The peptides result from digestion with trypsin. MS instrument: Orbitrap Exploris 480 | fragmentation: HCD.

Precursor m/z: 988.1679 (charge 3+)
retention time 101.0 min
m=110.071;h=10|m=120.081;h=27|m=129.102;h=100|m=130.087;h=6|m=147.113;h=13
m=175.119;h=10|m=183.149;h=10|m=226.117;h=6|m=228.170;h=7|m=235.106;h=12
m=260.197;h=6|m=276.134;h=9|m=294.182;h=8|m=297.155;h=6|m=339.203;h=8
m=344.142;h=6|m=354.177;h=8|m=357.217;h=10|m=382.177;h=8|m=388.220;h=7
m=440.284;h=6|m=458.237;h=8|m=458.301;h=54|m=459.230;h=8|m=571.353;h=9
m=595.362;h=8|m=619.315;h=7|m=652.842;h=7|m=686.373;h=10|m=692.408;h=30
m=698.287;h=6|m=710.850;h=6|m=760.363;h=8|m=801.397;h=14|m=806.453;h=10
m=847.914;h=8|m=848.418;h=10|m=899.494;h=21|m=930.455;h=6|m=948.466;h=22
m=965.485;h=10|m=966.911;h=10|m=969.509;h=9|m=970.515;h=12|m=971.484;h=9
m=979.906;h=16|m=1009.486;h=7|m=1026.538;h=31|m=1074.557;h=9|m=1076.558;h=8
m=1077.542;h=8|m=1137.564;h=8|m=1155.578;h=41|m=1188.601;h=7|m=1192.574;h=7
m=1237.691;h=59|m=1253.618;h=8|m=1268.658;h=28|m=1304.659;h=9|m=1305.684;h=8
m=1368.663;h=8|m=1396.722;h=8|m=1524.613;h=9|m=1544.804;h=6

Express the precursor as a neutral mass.
(m/z − 1.00728) × 3 = 2961.482 Da.

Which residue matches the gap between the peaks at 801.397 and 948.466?
Observed difference: 147.069. Matching residue: phenylalanine (F). Residue mass: 147.068.

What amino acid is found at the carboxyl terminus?
Lysine (K)

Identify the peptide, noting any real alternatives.
KVETIDDFKVEDFQIEGYNPHPTIK - 0.99

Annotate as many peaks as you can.
129.10 -> y1-H2O, 458.30 -> y4, 1155.58 -> y10, 1026.54 -> y9, 692.41 -> y6, 1268.66 -> y11, 120.08 -> imm F, 948.47 -> b8, 801.40 -> b7, 147.11 -> y1, 357.22 -> b3, 848.42 -> b14 2+ 13C, 686.37 -> b6, 110.07 -> imm H, 806.45 -> y7, 276.13 -> int(FQ), 969.51 -> y8, 1304.66 -> b11, 571.35 -> b5, 1137.56 -> y10-H2O, 847.91 -> b14 2+, 595.36 -> y5, 1396.72 -> y12, 1076.56 -> b9, 339.20 -> b3-H2O, 652.84 -> b11 2+, 228.17 -> b2, 344.14 -> int(IDD), 440.28 -> y4-H2O, 930.46 -> b8-H2O, 260.20 -> y2, 130.09 -> y1-NH3

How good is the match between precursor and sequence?
Theoretical m/z 988.1659; mass error +2.0 ppm.

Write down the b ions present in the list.
b2, b3, b5, b6, b7, b8, b9, b11 and b14.